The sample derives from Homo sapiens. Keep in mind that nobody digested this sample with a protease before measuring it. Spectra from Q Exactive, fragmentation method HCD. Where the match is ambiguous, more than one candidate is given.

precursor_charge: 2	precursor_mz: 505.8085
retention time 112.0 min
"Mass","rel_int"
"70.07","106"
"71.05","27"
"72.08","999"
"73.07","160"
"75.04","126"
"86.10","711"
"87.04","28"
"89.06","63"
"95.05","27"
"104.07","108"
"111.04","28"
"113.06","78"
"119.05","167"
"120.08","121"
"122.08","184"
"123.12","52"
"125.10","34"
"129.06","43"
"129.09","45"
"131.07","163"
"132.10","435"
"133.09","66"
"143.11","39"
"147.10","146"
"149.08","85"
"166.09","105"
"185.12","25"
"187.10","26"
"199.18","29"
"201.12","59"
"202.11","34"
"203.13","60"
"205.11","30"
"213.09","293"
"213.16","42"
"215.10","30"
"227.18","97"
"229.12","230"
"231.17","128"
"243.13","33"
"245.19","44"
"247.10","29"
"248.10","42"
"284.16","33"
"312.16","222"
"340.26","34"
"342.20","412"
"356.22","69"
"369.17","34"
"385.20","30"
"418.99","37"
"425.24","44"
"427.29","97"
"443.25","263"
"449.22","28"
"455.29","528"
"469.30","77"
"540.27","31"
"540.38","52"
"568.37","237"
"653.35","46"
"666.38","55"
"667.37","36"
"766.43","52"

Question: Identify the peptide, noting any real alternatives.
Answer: VEILIPDVL
Posterior probability: 99%

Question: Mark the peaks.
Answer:
y1+: 132.10
y2+: 231.17
y4+: 443.25
b2+: 229.12
b3+: 342.20
b4+: 455.29
b5+: 568.37
y2-H2O+: 213.16
y4-H2O+: 425.24
a2+: 201.12
a4+: 427.29
a5+: 540.38
IL-CO internal: 199.18
PD internal: 213.09
DV internal: 215.10
IL internal: 227.18
EI internal: 243.13
PDV internal: 312.16
ILI internal: 340.26
EIL internal: 356.22
EILI internal: 469.30
imm(P): 70.07
imm(V): 72.08
imm(L/I): 86.10

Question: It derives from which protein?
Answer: DNA-binding protein RFX2 (RFX2, P48378), residues 455 to 463; the same sequence is also encoded elsewhere (other genes: 2).

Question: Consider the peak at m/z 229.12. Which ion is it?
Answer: The annotation at m/z 229.12 is b2+, which stands for the first 2 residues (VE), charge 1+.